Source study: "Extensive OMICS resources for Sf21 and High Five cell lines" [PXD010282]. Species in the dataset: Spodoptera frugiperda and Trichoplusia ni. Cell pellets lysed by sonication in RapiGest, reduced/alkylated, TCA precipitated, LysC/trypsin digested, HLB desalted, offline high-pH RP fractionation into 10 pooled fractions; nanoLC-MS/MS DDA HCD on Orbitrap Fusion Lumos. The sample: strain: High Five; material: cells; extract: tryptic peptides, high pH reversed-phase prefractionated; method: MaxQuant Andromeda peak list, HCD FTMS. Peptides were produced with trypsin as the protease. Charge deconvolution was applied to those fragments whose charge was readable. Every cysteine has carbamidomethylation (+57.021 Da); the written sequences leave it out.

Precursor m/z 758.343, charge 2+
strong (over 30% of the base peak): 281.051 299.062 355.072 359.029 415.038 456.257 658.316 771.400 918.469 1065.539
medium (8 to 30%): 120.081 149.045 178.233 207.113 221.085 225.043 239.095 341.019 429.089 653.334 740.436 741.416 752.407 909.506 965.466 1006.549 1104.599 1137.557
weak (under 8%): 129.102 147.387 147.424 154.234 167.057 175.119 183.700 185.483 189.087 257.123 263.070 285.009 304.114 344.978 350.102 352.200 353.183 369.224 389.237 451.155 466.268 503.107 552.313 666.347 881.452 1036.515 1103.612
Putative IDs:
#1 TSDM[+15.9949]FFISDSPPR, confident, 99%
Monoisotopic mass: 1514.6711 Da | Explained intensity: 27% | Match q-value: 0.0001 | Protein: Uncharacterized protein LOC113505338 (LOC113505338, A0A7E5WSI6) | Observed mass: 1514.671 Da
Ions assigned: 120.081 imm F, 175.119 y1, 189.087 b2, 304.114 b3, 350.102 internal-SDM[+15.9949], 352.200 y3-17, 369.224 y3, 451.155 b4, 456.257 y4, 658.316 y6, 771.400 y7, 918.469 y8, 1065.539 y9